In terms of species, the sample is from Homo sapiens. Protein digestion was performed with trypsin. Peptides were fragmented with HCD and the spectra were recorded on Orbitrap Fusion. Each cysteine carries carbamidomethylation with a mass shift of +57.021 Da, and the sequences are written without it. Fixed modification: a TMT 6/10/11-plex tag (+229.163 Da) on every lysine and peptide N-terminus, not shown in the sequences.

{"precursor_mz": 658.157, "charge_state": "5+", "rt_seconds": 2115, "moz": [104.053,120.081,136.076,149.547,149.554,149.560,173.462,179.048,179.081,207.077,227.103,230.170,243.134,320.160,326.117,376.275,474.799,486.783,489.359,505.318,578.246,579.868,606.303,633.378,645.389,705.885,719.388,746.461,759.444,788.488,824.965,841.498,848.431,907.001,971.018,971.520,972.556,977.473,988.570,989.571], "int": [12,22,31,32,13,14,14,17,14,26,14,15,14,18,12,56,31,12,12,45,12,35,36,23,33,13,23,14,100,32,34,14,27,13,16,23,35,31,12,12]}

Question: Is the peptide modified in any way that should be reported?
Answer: None.

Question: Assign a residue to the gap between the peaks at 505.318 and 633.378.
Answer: Subtraction gives 128.060, which matches the residue mass of glutamine (Q) (128.059).

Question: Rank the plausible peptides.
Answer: DVKFPLMLDMYELCTPELQEK
Conf.: secure, 99%
Lower-ranked matches: none close

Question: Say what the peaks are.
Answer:
  104.053 imm. M
  120.081 imm. F
  136.076 imm. Y
  227.103 PE internal
  230.170 whole tag
  243.134 EL internal
  376.275 y1
  474.799 b4^2
  486.783 y6^2
  505.318 y2
  579.868 b6^2
  633.378 y3
  645.389 b7^2
  746.461 y4
  759.444 b9^2
  824.965 b10^2
  971.018 b12^2
  971.520 b12^2 13C
  972.556 y6